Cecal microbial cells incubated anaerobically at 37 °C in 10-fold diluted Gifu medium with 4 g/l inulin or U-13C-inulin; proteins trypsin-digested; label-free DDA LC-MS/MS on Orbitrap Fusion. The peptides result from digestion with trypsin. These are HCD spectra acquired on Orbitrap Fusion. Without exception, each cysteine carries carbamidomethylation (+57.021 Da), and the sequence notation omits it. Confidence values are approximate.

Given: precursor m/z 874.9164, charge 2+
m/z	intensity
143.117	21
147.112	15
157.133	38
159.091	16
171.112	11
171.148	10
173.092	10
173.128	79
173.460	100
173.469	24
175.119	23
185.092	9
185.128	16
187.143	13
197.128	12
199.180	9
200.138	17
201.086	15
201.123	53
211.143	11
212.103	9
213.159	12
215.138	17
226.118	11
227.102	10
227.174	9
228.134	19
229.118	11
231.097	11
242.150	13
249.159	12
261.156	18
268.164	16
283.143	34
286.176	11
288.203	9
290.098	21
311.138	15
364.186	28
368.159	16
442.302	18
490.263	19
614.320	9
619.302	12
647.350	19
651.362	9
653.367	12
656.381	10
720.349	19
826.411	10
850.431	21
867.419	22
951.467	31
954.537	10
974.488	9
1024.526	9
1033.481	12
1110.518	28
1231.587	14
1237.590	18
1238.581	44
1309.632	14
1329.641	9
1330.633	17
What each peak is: 147.112 y1, 159.091 imm W, 173.128 a2, 201.123 b2, 261.156 y2, 364.186 b3, 368.159 int YFG, 490.263 y4, 619.302 y5, 720.349 y6, 867.419 y7, 1110.518 y9, 1238.581 y11
Peptide: TVYFGAGWFTETQNK, probability 99%
Chemical formula: C82H113N19O24
Intensity explained: 31%
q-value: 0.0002